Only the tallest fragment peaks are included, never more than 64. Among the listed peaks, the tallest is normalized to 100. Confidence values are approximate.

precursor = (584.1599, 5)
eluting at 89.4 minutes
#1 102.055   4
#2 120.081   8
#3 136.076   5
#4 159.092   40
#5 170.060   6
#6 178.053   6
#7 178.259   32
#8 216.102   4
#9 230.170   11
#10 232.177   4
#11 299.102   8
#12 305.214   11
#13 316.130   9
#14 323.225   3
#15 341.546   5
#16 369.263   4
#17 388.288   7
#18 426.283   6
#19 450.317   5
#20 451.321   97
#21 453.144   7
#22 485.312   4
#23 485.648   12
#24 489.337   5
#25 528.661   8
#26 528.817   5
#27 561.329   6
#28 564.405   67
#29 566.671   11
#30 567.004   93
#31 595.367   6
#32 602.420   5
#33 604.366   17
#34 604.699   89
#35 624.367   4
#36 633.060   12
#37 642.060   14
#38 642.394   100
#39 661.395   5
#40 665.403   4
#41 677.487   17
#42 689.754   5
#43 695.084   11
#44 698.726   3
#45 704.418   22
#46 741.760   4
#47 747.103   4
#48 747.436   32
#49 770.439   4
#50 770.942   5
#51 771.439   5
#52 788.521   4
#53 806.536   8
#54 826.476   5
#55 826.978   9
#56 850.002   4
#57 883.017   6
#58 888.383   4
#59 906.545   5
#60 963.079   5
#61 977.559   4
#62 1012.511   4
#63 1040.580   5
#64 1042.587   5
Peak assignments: {"y1": 451.321, "y2": 564.405, "y3": 677.487, "y4": 806.536, "b1^2": 369.263, "b2^2": 426.283, "b5^3": 485.648, "b6^3": 528.661, "b7^2": 850.002, "b7^3": 567.004, "b8^2": 906.545, "b8^3": 604.699, "b9^2": 963.079, "b9^3": 642.394, "b10^3": 704.418, "b11^3": 747.436, "y4-H2O": 788.521, "int(WE)": 316.130, "immonium E": 102.055, "immonium W": 159.092, "intact tag": 305.214}
Rank 1: [TMTpro]-K[TMTpro]NNGK[TMTpro]EDLIWEILK[TMTpro]
Confidence in the match: confident
Molecular formula: C109[13C]28H226N24[15N]8O35 | Monoisotopic mass: 2915.7591 Da | Error: +1.4 ppm | Matched intensity: 69% | Bonds covered: 11 of 13 | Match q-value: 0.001 | Protein match: Serotransferrin (Tf, Q921I1) | Position in protein: 274-287 | Taxon: Mus musculus

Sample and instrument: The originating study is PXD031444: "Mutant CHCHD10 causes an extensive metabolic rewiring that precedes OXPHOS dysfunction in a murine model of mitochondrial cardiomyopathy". Sample organism: Mus musculus. Recorded for this sample: material: heart. Protease for the digest: trypsin. The instrument in this experiment was Orbitrap Fusion Lumos; ions were fragmented by HCD.